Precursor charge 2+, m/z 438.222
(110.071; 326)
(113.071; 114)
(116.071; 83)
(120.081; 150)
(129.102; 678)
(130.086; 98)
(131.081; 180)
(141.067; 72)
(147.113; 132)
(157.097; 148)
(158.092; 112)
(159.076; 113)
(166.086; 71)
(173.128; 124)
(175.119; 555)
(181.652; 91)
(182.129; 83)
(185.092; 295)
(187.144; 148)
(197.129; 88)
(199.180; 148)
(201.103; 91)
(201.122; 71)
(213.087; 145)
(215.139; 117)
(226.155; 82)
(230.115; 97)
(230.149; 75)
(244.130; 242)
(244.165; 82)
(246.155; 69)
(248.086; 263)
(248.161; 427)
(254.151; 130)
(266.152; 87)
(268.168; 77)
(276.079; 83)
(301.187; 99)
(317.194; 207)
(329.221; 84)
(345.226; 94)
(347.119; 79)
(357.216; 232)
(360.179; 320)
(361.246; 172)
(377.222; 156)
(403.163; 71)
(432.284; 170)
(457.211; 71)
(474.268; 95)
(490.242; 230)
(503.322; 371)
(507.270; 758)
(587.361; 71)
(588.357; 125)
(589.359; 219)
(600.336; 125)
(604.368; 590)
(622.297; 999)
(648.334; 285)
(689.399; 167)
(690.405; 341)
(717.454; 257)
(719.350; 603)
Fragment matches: y1 = 175.119; y2 = 246.155; y3 = 317.194; y4 = 507.270; y5 = 622.297; y6 = 719.350; y6^2 = 360.179; b2 = 157.097; b3 = 254.151; y1-NH3 = 158.092; y4-NH3 = 490.242; a2 = 129.102; a3 = 226.155; internal PDW[Trp->Kynurenin] = 403.163
Best candidate: GVPDW[Trp->Kynurenin]AAR (confidence 90%)
Monoisotopic mass: 874.4297 Da | Explained intensity: 38% | Protein match: DNA-directed RNA polymerase subunit beta (rpoB, P9WGY9) | Protein's organism: Mycobacterium tuberculosis | Observed mass: 874.429 Da | Residues the ladder does not order: G1-V2

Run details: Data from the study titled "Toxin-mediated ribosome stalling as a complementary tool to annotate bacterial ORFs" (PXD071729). Sample from Mycobacterium tuberculosis H37Rv. Protease: trypsin. Tandem mass spectra were obtained on Orbitrap Eclipse.